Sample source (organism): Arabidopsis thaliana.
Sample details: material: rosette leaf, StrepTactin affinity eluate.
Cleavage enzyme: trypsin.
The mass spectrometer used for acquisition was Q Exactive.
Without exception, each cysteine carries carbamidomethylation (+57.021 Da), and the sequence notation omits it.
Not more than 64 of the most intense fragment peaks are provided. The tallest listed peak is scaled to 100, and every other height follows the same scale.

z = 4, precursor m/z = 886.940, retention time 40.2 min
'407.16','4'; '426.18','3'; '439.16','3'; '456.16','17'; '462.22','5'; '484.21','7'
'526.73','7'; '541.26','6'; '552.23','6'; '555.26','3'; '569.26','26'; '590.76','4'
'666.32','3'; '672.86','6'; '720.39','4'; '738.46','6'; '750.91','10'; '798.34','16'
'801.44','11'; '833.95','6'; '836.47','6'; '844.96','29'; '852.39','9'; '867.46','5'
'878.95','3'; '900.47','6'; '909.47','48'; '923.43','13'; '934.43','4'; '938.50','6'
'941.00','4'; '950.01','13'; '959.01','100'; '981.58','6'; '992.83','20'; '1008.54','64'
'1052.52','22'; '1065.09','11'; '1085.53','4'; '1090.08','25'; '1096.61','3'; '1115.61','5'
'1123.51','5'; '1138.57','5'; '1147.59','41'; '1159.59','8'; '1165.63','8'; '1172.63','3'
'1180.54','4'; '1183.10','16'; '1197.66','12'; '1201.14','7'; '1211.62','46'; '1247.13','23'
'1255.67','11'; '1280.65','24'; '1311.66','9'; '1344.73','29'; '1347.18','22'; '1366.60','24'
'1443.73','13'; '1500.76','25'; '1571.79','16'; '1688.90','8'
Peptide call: NPEDIPWAEAGADYVVESTGVFTDKDKAAAHLK
ID confidence: 98%
Chemical formula: C158H238N40O53 | Share of listed intensity explained: 72% | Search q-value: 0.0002 | Measured neutral mass: 3543.731 Da
Matched peaks:
'407.16','4' <internal GADY>; '426.18','3' <none>; '439.16','3' <none>; '456.16','17' <none>; '462.22','5' <none>; '484.21','7' <none>
'526.73','7' <none>; '541.26','6' <a5>; '552.23','6' <b5-NH3>; '555.26','3' <none>; '569.26','26' <b5>; '590.76','4' <none>
'666.32','3' <b6>; '672.86','6' <y12²⁺>; '720.39','4' <none>; '738.46','6' <y7>; '750.91','10' <y14²⁺>; '798.34','16' <none>
'801.44','11' <y15²⁺>; '833.95','6' <none>; '836.47','6' <y8-NH3>; '844.96','29' <y16²⁺>; '852.39','9' <b7>; '867.46','5' <none>
'878.95','3' <none>; '900.47','6' <y17-H2O²⁺>; '909.47','48' <y17²⁺>; '923.43','13' <b8>; '934.43','4' <none>; '938.50','6' <none>
'941.00','4' <none>; '950.01','13' <y18-H2O²⁺>; '959.01','100' <y18²⁺>; '981.58','6' <y9>; '992.83','20' <y28³⁺>; '1008.54','64' <y19²⁺>
'1052.52','22' <none>; '1065.09','11' <none>; '1085.53','4' <none>; '1090.08','25' <y20²⁺>; '1096.61','3' <y10>; '1115.61','5' <none>
'1123.51','5' <b10>; '1138.57','5' <y21-H2O²⁺>; '1147.59','41' <y21²⁺>; '1159.59','8' <none>; '1165.63','8' <none>; '1172.63','3' <none>
'1180.54','4' <b11>; '1183.10','16' <y22²⁺>; '1197.66','12' <y11>; '1201.14','7' <none>; '1211.62','46' <y23²⁺>; '1247.13','23' <y24²⁺>
'1255.67','11' <none>; '1280.65','24' <none>; '1311.66','9' <y25²⁺>; '1344.73','29' <y12>; '1347.18','22' <y26²⁺>; '1366.60','24' <b13>
'1443.73','13' <none>; '1500.76','25' <none>; '1571.79','16' <none>; '1688.90','8' <y16>